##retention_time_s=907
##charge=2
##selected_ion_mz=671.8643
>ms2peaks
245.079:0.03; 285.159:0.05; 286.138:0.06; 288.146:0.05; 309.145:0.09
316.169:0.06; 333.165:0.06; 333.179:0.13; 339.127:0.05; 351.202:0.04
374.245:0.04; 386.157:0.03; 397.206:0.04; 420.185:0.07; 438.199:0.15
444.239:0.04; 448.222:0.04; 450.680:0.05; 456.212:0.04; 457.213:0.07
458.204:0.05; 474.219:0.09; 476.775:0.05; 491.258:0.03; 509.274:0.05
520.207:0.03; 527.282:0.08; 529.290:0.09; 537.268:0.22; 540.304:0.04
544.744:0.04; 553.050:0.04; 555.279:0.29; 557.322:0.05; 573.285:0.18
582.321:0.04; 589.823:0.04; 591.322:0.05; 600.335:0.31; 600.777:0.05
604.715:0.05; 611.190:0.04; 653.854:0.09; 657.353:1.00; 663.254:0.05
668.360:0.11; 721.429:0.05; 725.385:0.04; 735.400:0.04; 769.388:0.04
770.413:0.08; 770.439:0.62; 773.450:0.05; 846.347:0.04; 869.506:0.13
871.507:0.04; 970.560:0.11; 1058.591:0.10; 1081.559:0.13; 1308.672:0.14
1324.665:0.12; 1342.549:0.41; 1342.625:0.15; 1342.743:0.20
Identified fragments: 657.353 y7; 770.439 y8; 600.335 y6; 555.279 b6-H2O; 573.285 b6; 333.179 y3; 869.506 y9; 970.560 y10; 668.360 b7-H2O; 474.219 b5; 529.290 y11²⁺; 286.138 b3; 476.775 y10-H2O²⁺; 725.385 b8-H2O; 582.321 y6-H2O; 456.212 b5-H2O; 397.206 internal PGIE
Peptide matches:
- EGVSTVIGPGIEGK (confident, 99%)
Modifications: none; Chemical formula: C58H99N15O21; Monoisotopic mass: 1341.7140 Da; Explained intensity: 49%; Cleavages seen: 7 of 13; Neutral mass: 1341.714 Da; Order not shown by the fragments: E1-V3, P9-I11, E12-K14

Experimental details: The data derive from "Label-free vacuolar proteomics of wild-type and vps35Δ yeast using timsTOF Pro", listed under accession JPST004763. Material from Saccharomyces cerevisiae was analysed. Sample details: strain: BY4741; material: isolated vacuoles; genotype: wild type; time: stationary phase. The proteins underwent trypsin digestion. Spectra from timsTOF Pro.